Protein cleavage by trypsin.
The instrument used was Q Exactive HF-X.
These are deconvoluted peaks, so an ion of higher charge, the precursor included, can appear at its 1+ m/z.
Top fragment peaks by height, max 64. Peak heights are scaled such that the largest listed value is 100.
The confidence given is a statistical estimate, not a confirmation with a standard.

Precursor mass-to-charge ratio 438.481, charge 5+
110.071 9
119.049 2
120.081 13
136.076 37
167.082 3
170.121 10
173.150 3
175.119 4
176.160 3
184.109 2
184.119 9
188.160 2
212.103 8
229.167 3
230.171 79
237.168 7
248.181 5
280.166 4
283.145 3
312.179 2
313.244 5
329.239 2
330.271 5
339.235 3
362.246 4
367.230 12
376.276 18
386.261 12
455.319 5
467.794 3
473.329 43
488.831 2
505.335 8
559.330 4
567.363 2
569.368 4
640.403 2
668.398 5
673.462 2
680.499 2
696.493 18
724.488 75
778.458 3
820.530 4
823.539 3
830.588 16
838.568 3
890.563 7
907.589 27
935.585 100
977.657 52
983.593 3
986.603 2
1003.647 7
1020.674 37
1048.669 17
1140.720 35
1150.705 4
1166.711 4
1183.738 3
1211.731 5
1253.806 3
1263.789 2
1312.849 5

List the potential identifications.
[+229.1629]-HK[+229.1629]PNIYFK[+229.1629]PK[+229.1629]
Estimated probability: 99%
Other possibilities: none found

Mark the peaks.
110.071 -> immonium H; 120.081 -> immonium F; 136.076 -> immonium Y; 184.109 -> int PN-CO; 184.119 -> b1++; 212.103 -> int PN; 230.171 -> tag ion; 237.168 -> y2++; 339.235 -> a1; 367.230 -> b1; 376.276 -> y1; 455.319 -> y2-H2O; 473.329 -> y2; 505.335 -> int FK[+229.1629]; 668.398 -> int YFK[+229.1629]; 696.493 -> a2; 724.488 -> b2; 830.588 -> y3; 907.589 -> a4; 935.585 -> b4; 977.657 -> y4; 1020.674 -> a5; 1048.669 -> b5; 1140.720 -> y5; 1183.738 -> a6; 1211.731 -> b6; 1253.806 -> y6

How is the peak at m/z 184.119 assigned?
Peak m/z 184.119 -> b1++: the first residue (H), charge 2+.

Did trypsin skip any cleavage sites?
No, none.